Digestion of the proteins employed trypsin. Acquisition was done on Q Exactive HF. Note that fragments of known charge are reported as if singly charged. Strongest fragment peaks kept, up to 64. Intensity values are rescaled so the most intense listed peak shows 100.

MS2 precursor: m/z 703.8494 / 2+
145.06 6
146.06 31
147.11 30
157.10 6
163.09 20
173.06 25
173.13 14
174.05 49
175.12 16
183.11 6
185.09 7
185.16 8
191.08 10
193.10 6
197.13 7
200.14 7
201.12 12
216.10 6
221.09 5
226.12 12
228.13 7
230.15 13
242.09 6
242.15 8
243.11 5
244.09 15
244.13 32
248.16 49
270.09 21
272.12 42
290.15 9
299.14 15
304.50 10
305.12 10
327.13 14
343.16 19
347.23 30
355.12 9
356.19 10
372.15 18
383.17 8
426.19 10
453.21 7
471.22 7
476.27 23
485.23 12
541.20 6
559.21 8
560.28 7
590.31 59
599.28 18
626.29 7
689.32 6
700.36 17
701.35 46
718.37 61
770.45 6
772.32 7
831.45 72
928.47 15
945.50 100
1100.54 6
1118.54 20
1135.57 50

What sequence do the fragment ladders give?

Neutral mass 1405.684 Da (precursor m/z 703.8494, 2+).

y ions, from the C-terminus, starting at water plus a proton (19.018):
y1 147.11: +128.09 = K
y2 248.16: +101.05 = T
y3 347.23: +99.07 = V
y4 476.27: +129.04 = E
y5 590.31: +114.04 = N
y6 718.37: +128.06 = Q
y7 831.45: +113.08 = L/I
y8 945.50: +114.05 = N
y9 1135.57: +190.07 = W(+3.99)
What remains between the final y ion and the whole peptide (MH+)? 271.12 = possibly D + R

b ladder (N-terminus first), start = proton (1.007):
b2 173.06: +172.05 = possibly D + G
b3 272.12: +99.06 = V
b(n) 689.32: +417.20 = an unassigned stretch

These singly charged ions give only part of the sequence: <gap 172.05>VW(+3.99)NLQNEVTK. L = Leu or Ile.

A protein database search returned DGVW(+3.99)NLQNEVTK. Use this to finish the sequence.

DG accounts for the 172.05 gap (calc. 172.048).
Calculated mass 1405.684 Da; observed 1405.684 Da.

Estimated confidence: good
What each peak is: 145.06 [a2], 147.11 [y1], 157.10 [internal-GV], 173.06 [b2], 173.13 [internal-VT-CO], 183.11 [internal-VT-H2O], 200.14 [internal-NL-CO], 201.12 [internal-VT], 216.10 [internal-NE-CO], 228.13 [internal-NL], 230.15 [y2-H2O], 242.15 [internal-LQ], 243.11 [internal-QN], 244.09 [internal-NE], 244.13 [a3], 248.16 [y2], 272.12 [b3], 290.15 [internal-VW(+3.99)], 305.12 [internal-W(+3.99)N], 343.16 [internal-NEV], 347.23 [y3], 356.19 [internal-NLQ], 372.15 [internal-QNE], 471.22 [internal-QNEV], 476.27 [y4], 485.23 [internal-LQNE], 559.21 [b5-NH3], 590.31 [y5], 689.32 [b6], 700.36 [y6-H2O], 701.35 [y6-NH3], 718.37 [y6], 831.45 [y7], 928.47 [y8-NH3], 945.50 [y8], 1118.54 [y9-NH3], 1135.57 [y9]